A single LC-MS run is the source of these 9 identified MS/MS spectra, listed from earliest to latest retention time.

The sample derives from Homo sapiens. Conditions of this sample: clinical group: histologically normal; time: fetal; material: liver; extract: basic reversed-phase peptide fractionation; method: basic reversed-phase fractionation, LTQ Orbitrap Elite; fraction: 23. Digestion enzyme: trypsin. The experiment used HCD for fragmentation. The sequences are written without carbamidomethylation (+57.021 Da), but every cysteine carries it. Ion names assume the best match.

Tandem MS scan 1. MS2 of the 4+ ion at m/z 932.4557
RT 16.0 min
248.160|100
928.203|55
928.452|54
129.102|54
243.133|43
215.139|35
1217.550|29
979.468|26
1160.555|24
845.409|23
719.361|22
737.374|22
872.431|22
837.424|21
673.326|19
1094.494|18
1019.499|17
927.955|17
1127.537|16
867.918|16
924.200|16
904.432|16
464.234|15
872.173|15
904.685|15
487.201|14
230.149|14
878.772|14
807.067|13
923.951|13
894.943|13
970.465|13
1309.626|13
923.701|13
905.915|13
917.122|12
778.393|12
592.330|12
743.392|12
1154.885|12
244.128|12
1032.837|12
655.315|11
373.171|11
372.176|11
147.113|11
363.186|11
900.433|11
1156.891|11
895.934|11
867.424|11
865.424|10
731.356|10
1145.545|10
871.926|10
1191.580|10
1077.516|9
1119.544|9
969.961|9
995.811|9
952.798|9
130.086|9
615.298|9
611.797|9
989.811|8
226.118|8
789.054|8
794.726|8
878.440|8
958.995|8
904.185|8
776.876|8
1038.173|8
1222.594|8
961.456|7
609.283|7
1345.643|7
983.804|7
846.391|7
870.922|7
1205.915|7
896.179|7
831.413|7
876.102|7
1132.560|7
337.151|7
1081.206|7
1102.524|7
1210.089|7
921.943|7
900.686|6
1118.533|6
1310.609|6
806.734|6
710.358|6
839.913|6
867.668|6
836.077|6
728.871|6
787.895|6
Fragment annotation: 147.11 y1 | 248.16 y2 | 363.19 y3 | 464.23 y4 | 592.33 y5 | 778.39 y7 | 865.42 y8 | 979.47 y9 | 1094.49 y10 | 1222.59 y11 | 611.80 y11^2 | 1309.63 y12 | 655.32 y12^2 | 719.36 y13^2 | 776.88 y14^2 | 905.92 y16^2 | 969.96 y17^2 | 1019.50 y18^2 | 1127.54 y20^2 | 1191.58 y21^2 | 794.73 y21^3 | 837.42 y22^3 | 1038.17 y27^3 | 871.93 y30^4 | 904.19 y31^4 | 243.13 b2 | 372.18 b3 | 487.20 b4 | 615.30 b5 | 743.39 b6 | 872.43 b7 | 1102.52 b9 | 1217.55 b10 | 609.28 b10^2 | 1345.64 b11 | 673.33 b11^2 | 737.37 b12^2 | 787.90 b13^2 | 845.41 b14^2 | 894.94 b15^2 | 959.00 b16^2 | 1145.55 b19^2 | 806.73 b20^3 | 878.44 b22^3 | 983.80 b25^3 | 1160.56 b30^3 | 129.10 y1-H2O | 130.09 y1-NH3 | 230.15 y2-H2O | 961.46 y9-H2O | 710.36 y13-H2O^2 | 1118.53 y20-H2O^2 | 215.14 a2 | 927.96 precursor-H2O^4 | 928.20 precursor-NH3^4 | 244.13 internal-DK | 373.17 internal-EDK | 807.07 b20^3 M+1 | 872.17 y30^4 M+1 | 878.77 b22^3 M+1 | 904.43 y31^4 M+1 | 904.69 y31^4 M+2 | 928.45 precursor-NH3^4 M+1 | 970.47 y17^2 M+1
Proposed peptide: IEEDKKETEDKKTDVKEEDKSKDNSGEKTDTK (0.99)
Error: -0.8 ppm
Cleavages seen: 28 of 31
Residues the ladder does not order: T8-E9, G26-E27

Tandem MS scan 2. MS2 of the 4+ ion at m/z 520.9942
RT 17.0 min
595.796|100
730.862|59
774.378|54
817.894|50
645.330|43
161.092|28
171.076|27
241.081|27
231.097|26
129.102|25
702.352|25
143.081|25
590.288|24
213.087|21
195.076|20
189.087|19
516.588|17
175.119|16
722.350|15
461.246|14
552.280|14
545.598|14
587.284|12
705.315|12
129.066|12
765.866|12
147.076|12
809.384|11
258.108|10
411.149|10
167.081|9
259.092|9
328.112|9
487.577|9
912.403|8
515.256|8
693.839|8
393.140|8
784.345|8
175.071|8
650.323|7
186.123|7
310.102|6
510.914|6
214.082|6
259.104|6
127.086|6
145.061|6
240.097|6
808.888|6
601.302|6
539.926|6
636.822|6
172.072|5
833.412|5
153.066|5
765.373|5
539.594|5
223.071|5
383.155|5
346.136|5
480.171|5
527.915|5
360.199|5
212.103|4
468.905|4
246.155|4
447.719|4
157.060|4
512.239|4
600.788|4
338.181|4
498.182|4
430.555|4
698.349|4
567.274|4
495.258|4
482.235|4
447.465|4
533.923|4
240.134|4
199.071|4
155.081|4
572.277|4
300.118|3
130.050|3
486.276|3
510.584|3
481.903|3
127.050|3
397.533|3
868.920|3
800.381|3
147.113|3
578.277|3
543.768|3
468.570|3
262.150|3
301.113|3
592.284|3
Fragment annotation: 175.12 y1 | 246.16 y2 | 360.20 y3 | 461.25 y4 | 590.29 y5 | 705.32 y6 | 833.41 y7 | 495.26 y8^2 | 552.28 y9^2 | 595.80 y10^2 | 397.53 y10^3 | 645.33 y11^2 | 430.56 y11^3 | 702.35 y12^2 | 468.57 y12^3 | 730.86 y13^2 | 487.58 y13^3 | 774.38 y14^2 | 516.59 y14^3 | 817.89 y15^2 | 545.60 y15^3 | 259.09 b2 | 572.28 y5-H2O | 543.77 y9-NH3^2 | 587.28 y10-NH3^2 | 636.82 y11-NH3^2 | 693.84 y12-NH3^2 | 722.35 y13-NH3^2 | 765.37 y14-H2O^2 | 765.87 y14-NH3^2 | 808.89 y15-H2O^2 | 809.38 y15-NH3^2 | 241.08 b2-H2O | 328.11 b3-H2O | 231.10 a2 | 127.05 internal-SG-H2O | 145.06 internal-SG | 147.08 internal-SS-CO | 157.06 internal-SS-H2O | 161.09 internal-ST-CO | 171.08 internal-ST-H2O | 172.07 internal-GN | 175.07 internal-SS | 189.09 internal-ST | 259.10 internal-SGN | 346.14 internal-SSGN | 486.28 internal-SNRK | 468.91 y12^3 M+1
Proposed peptide: EESTSSGNVSNRKDETNAR (0.99)
Error: +2.9 ppm
Cleavages seen: 16 of 18
Residues the ladder does not order: S3-T4

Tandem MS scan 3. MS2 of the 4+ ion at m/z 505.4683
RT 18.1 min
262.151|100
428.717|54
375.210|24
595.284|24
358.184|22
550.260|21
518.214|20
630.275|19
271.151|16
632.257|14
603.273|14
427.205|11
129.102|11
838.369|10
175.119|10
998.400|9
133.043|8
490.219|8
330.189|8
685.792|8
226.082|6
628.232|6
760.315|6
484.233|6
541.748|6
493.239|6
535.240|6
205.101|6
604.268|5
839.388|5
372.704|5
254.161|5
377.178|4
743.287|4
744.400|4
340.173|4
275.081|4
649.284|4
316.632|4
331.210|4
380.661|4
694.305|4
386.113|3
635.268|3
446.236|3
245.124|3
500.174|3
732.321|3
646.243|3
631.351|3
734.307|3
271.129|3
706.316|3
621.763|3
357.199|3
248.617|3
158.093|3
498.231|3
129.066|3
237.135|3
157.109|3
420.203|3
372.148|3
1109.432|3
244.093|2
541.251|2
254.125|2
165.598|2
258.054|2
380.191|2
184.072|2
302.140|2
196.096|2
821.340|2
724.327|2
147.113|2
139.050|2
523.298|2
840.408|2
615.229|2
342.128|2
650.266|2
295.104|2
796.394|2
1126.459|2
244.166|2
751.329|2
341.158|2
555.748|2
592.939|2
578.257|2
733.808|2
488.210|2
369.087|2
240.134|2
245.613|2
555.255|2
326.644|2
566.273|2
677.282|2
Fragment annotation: 175.12 y1 | 262.15 y2 | 377.18 y3 | 603.27 y5 | 302.14 y5^2 | 380.19 y6^2 | 428.72 y7^2 | 493.24 y8^2 | 550.26 y9^2 | 630.28 y10^2 | 694.31 y11^2 | 751.33 y12^2 | 271.15 b2 | 358.18 b3 | 518.21 b4 | 632.26 b5 | 316.63 b5^2 | 760.32 b6 | 380.66 b6^2 | 157.11 y1-H2O | 158.09 y1-NH3 | 245.12 y2-NH3 | 488.21 y4-H2O | 420.20 y7-NH3^2 | 484.23 y8-H2O^2 | 541.25 y9-H2O^2 | 541.75 y9-NH3^2 | 621.76 y10-NH3^2 | 685.79 y11-NH3^2 | 254.13 b2-NH3 | 340.17 b3-H2O | 341.16 b3-NH3 | 615.23 b5-NH3 | 743.29 b6-NH3 | 372.15 b6-NH3^2 | 330.19 a3 | 490.22 a4 | 732.32 a6 | 226.08 internal-NE-H2O | 244.09 internal-NE | 254.16 internal-PR | 275.08 internal-CN | 342.13 internal-PED | 498.23 internal-RPED | 595.28 internal-PRPED | 133.04 imm C(cam)
Proposed peptide: RNSCNQCNEPRPEDSR (0.99)
Error: -0.1 ppm
Cleavages seen: 13 of 15
Residues the ladder does not order: R1-N2, P12-E13

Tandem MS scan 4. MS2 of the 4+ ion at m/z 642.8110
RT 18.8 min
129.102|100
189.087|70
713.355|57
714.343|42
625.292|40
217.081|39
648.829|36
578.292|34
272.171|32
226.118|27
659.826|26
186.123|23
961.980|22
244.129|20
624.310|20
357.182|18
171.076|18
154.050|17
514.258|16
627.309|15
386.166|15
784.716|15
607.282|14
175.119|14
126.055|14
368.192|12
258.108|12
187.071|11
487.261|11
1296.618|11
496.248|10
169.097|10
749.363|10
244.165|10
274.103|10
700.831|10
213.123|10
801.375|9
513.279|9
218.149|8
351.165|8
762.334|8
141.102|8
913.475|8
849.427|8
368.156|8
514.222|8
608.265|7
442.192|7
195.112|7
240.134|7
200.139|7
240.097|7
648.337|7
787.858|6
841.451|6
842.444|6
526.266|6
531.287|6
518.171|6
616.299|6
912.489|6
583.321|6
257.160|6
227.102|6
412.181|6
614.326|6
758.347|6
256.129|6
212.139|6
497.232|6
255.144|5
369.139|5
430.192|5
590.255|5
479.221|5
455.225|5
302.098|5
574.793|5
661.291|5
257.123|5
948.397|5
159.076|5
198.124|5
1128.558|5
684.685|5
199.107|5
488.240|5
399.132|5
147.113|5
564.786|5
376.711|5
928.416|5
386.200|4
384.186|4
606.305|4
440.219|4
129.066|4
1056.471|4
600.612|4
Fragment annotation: 175.12 y1 | 272.17 y2 | 487.26 y4 | 616.30 y5 | 713.36 y6 | 357.18 y6^2 | 841.45 y7 | 912.49 y8 | 1128.56 y10 | 564.79 y10^2 | 648.83 y12^2 | 849.43 y16^2 | 961.98 y18^2 | 784.72 y22^3 | 217.08 b2 | 274.10 b3 | 518.17 b5 | 255.14 y2-NH3 | 189.09 a2 | 256.13 internal-PAS | 302.10 internal-GED | 430.19 internal-GEDK | 442.19 internal-PQSE | 627.31 internal-PQSEGK
Proposed peptide: SEGEDKPQSEGKPASQ[Deamidated]AKPESQPR (0.99)
Error: +1.9 ppm
Cleavages seen: 14 of 23
Residues the ladder does not order: S1-E2, E4-D5, P7-Q8, S9-K12, P13-A14, S15-Q16, S21-Q22

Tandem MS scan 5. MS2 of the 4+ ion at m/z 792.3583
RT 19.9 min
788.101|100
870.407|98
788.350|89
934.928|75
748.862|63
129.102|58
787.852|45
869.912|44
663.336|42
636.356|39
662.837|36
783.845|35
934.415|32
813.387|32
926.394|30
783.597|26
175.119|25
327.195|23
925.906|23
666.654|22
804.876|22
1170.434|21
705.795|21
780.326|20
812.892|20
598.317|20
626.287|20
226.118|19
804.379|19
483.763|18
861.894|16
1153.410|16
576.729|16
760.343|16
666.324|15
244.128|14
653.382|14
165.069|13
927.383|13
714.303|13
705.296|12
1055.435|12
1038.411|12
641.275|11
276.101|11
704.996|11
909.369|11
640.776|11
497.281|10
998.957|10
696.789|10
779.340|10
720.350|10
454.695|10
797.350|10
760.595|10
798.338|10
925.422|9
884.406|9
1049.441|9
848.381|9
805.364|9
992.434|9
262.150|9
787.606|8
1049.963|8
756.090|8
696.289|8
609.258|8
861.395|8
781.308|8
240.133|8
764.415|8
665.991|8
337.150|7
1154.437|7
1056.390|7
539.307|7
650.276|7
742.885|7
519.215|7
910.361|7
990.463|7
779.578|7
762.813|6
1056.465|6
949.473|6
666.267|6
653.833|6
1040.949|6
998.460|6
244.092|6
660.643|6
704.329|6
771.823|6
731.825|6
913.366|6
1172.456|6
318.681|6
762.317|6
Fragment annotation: 175.12 y1 | 653.38 y5 | 327.20 y5^2 | 483.76 y8^2 | 598.32 y10^2 | 662.84 y11^2 | 720.35 y12^2 | 748.86 y13^2 | 812.89 y14^2 | 870.41 y15^2 | 934.93 y16^2 | 666.32 y17^3 | 760.34 y26^4 | 226.12 b2 | 626.29 b5 | 797.35 b7 | 926.39 b8 | 1055.44 b9 | 714.30 b12^2 | 771.82 b13^2 | 539.31 y4-NH3 | 636.36 y5-NH3 | 318.68 y5-NH3^2 | 764.42 y6-NH3 | 653.83 y11-H2O^2 | 804.38 y14-NH3^2 | 861.40 y15-H2O^2 | 861.89 y15-NH3^2 | 990.46 y17-NH3^2 | 609.26 b5-NH3 | 779.34 b7-H2O | 780.33 b7-NH3 | 909.37 b8-NH3 | 454.70 b8-H2O^2 | 1038.41 b9-NH3 | 519.22 b9-H2O^2 | 576.73 b10-H2O^2 | 640.78 b11-H2O^2 | 641.28 b11-NH3^2 | 705.30 b12-H2O^2 | 705.80 b12-NH3^2 | 762.81 b13-H2O^2 | 787.85 precursor-H2O^4 | 788.10 precursor-NH3^4 | 244.09 internal-NE | 244.13 internal-DK | 663.34 y11^2 M+1 | 666.65 y17^3 M+1 | 760.60 y26^4 M+1 | 788.35 precursor-NH3^4 M+1 | 804.88 y14-NH3^2 M+1 | 813.39 y14^2 M+1
Proposed peptide: QPREDGNEEDKEN[Deamidated]QGDETQGQQPPQRR (0.90); alternatively QPREDGNEEDKENQ[Deamidated]GDETQGQQPPQRR (0.10)
Positional isomers that this scan does not fully resolve.
Error: +3.1 ppm
Cleavages seen: 17 of 26
Residues the ladder does not order: R3-D5, G6-N7, T18-Q19, G20-Q22, P23-R26

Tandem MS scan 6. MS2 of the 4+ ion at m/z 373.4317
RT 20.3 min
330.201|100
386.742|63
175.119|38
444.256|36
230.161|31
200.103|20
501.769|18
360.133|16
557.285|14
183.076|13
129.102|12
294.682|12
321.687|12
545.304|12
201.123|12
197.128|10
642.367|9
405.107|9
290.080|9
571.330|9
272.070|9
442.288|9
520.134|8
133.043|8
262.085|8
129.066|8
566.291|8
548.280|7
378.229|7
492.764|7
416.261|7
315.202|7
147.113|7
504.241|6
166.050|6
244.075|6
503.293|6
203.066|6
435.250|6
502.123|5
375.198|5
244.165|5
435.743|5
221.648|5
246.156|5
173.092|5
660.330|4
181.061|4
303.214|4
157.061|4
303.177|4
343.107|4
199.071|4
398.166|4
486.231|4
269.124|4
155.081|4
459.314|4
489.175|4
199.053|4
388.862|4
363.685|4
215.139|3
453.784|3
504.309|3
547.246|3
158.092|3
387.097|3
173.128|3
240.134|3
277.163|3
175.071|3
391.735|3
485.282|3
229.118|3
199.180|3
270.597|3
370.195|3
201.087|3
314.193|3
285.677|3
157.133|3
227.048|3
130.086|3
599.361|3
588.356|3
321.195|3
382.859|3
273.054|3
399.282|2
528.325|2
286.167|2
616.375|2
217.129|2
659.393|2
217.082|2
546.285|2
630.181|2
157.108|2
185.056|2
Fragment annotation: 175.12 y1 | 459.31 y3 | 230.16 y3^2 | 588.36 y4 | 294.68 y4^2 | 659.39 y5 | 330.20 y5^2 | 386.74 y6^2 | 444.26 y7^2 | 501.77 y8^2 | 566.29 y9^2 | 200.10 b2 | 360.13 b3 | 489.18 b4 | 157.11 y1-H2O | 158.09 y1-NH3 | 314.19 y2-NH3 | 442.29 y3-NH3 | 221.65 y3-NH3^2 | 571.33 y4-NH3 | 285.68 y4-H2O^2 | 286.17 y4-NH3^2 | 642.37 y5-NH3 | 321.20 y5-H2O^2 | 321.69 y5-NH3^2 | 378.23 y6-NH3^2 | 435.25 y7-H2O^2 | 435.74 y7-NH3^2 | 492.76 y8-H2O^2 | 557.29 y9-H2O^2 | 183.08 b2-NH3 | 343.11 b3-NH3 | 173.09 internal-AE-CO | 201.09 internal-AE | 201.12 internal-DL-CO | 229.12 internal-DL | 262.09 internal-CE-CO | 272.07 internal-CE-H2O | 290.08 internal-CE | 387.10 internal-CED-H2O | 405.11 internal-CED | 485.28 internal-AEKR | 520.13 internal-CEDD | 133.04 imm C(cam)
Proposed peptide: AQCEDDLAEKRR (0.99)
Error: +2.2 ppm
Cleavages seen: 9 of 11
Residues the ladder does not order: A1-Q2, K10-R11

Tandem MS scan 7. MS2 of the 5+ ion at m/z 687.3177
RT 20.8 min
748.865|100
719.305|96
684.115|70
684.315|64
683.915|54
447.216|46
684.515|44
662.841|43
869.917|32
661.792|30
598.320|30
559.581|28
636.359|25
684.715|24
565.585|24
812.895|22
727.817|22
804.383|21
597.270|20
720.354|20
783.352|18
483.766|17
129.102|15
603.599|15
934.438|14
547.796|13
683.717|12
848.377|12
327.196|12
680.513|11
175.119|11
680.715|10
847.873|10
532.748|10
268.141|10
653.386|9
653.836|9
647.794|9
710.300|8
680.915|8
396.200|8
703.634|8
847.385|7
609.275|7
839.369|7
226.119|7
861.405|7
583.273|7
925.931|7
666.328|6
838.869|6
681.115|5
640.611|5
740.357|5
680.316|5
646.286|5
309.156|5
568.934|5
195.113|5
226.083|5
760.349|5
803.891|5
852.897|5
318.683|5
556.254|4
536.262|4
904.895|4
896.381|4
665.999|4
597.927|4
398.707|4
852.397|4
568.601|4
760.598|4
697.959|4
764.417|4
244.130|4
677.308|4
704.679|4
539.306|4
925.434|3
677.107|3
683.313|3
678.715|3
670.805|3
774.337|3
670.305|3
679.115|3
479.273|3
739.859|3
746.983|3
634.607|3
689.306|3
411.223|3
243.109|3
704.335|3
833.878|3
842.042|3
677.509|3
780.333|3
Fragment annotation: 175.12 y1 | 653.39 y5 | 327.20 y5^2 | 483.77 y8^2 | 547.80 y9^2 | 598.32 y10^2 | 662.84 y11^2 | 720.35 y12^2 | 748.87 y13^2 | 812.90 y14^2 | 869.92 y15^2 | 934.44 y16^2 | 666.00 y17^3 | 704.34 y18^3 | 847.39 y22^3 | 268.14 b2 | 396.20 b3 | 447.22 b7^2 | 532.75 b9^2 | 597.27 b10^2 | 661.79 b11^2 | 719.31 b12^2 | 783.35 b13^2 | 847.87 b14^2 | 565.59 b14^3 | 904.90 b15^2 | 603.60 b15^3 | 646.29 b16^3 | 703.63 b18^3 | 780.33 b20^3 | 539.31 y4-NH3 | 636.36 y5-NH3 | 318.68 y5-NH3^2 | 764.42 y6-NH3 | 653.84 y11-H2O^2 | 739.86 y13-H2O^2 | 740.36 y13-NH3^2 | 803.89 y14-H2O^2 | 804.38 y14-NH3^2 | 861.41 y15-NH3^2 | 925.43 y16-H2O^2 | 925.93 y16-NH3^2 | 710.30 b12-H2O^2 | 838.87 b14-H2O^2 | 896.38 b15-NH3^2 | 683.72 precursor-H2O^5 | 683.92 precursor-NH3^5 | 195.11 internal-PP | 226.12 internal-QP | 243.11 internal-NQ | 244.13 internal-DK | 479.27 internal-PPQR | 666.33 y17^3 M+1 | 684.12 precursor-NH3^5 M+1 | 684.32 precursor-NH3^5 M+2 | 684.52 precursor-NH3^5 M+3 | 839.37 b14-H2O^2 M+1 | 848.38 b14^2 M+1
Proposed peptide: [Gln->pyro-Glu]-QRQPREDGNEEDKENQGDETQGQQPPQRR (0.99)
Error: +2.5 ppm
Cleavages seen: 18 of 28
Residues the ladder does not order: Q1-R2, P4-D7, G8-N9, G22-Q24, P25-R28

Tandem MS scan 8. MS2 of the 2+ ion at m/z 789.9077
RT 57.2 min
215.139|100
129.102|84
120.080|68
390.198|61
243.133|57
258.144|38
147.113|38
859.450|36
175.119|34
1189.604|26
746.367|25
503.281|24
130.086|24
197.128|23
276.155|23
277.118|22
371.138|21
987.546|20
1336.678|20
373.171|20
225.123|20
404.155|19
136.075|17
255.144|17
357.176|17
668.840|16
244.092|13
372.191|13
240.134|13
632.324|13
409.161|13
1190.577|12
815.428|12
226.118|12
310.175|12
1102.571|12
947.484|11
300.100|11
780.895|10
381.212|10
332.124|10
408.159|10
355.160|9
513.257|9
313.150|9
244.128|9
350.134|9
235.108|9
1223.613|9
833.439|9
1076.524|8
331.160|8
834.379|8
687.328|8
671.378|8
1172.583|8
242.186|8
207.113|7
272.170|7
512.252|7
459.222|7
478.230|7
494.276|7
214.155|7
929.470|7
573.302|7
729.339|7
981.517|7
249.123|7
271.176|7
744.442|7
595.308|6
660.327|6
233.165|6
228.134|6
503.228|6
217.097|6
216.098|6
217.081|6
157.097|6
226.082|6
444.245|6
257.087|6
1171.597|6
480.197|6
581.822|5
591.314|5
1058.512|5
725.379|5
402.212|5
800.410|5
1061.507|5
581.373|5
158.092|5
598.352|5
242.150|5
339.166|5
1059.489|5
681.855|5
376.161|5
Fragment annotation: 147.11 y1 | 276.16 y2 | 503.28 y4 | 632.32 y5 | 746.37 y6 | 859.45 y7 | 987.55 y8 | 494.28 y8^2 | 1102.57 y9 | 1336.68 y11 | 668.84 y11^2 | 725.38 y12^2 | 243.13 b2 | 390.20 b3 | 833.44 b7 | 947.48 b8 | 1076.52 b9 | 1189.60 b10 | 595.31 b10^2 | 129.10 y1-H2O | 130.09 y1-NH3 | 258.14 y2-H2O | 729.34 y6-NH3 | 660.33 y11-NH3^2 | 225.12 b2-H2O | 372.19 b3-H2O | 373.17 b3-NH3 | 459.22 b4-H2O | 815.43 b7-H2O | 929.47 b8-H2O | 1058.51 b9-H2O | 1059.49 b9-NH3 | 1171.60 b10-H2O | 1172.58 b10-NH3 | 215.14 a2 | 780.90 precursor-H2O^2 | 207.11 internal-FS-CO | 216.10 internal-NE-CO | 217.10 internal-FS-H2O | 226.08 internal-NE-H2O | 228.13 internal-LN | 235.11 internal-FS | 242.19 internal-KL | 244.09 internal-NE | 244.13 internal-DK | 313.15 internal-SDK-H2O | 331.16 internal-SDK | 332.12 internal-FSD-H2O | 339.17 internal-LNE-H2O | 350.13 internal-FSD | 357.18 internal-LNE | 444.25 internal-SDKL | 478.23 internal-FSDK | 120.08 imm F
Proposed peptide: Q[Deamidated]LFSDKLNEINEK (0.99)
Error: +4.5 ppm
Cleavages seen: 12 of 12
Residues the ladder does not order: none

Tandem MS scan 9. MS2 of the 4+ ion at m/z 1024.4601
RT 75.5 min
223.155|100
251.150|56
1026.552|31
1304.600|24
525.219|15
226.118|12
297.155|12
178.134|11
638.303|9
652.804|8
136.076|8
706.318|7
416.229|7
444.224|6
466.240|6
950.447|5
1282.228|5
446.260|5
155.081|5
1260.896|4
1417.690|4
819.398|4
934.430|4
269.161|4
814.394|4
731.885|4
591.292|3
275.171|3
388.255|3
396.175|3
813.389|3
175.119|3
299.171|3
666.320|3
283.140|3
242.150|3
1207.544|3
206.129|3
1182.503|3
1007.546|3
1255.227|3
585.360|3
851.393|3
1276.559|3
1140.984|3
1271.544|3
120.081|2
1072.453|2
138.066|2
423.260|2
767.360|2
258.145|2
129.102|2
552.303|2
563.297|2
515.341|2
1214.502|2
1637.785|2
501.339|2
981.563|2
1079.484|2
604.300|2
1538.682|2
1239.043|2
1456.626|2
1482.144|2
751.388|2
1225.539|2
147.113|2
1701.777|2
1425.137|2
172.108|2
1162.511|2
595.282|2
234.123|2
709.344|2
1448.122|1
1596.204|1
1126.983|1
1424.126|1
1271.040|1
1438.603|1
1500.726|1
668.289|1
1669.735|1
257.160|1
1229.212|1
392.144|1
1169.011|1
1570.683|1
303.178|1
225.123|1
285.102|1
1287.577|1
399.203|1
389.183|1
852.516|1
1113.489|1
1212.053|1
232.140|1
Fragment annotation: 175.12 y1 | 232.14 y2 | 303.18 y3 | 466.24 y4 | 595.28 y5 | 666.32 y6 | 813.39 y7 | 950.45 y8 | 1079.48 y9 | 1207.54 y11 | 1304.60 y12 | 652.80 y12^2 | 1417.69 y13 | 709.34 y13^2 | 1701.78 y15 | 851.39 y15^2 | 1282.23 y34^3 | 251.15 b2 | 1287.58 y12-NH3 | 1500.73 y14-CH4SO | 1637.79 y15-CH4SO | 819.40 y15-CH4SO^2 | 223.16 a2 | 155.08 internal-PG | 226.12 internal-PGA | 285.10 internal-HM[Oxidation] | 297.16 internal-PGAA | 444.22 internal-PGAAF | 591.29 internal-PGAAFF | 120.08 imm F | 136.08 imm Y
Proposed peptide: HIPGAAFFDIDQCSDRTSPYDHM[Oxidation]LPGAEHFAEYAGR (0.90)
Error: +0.0 ppm
Cleavages seen: 14 of 35
Residues the ladder does not order: H1-I2, P3-D21, H22-M23, G26-A27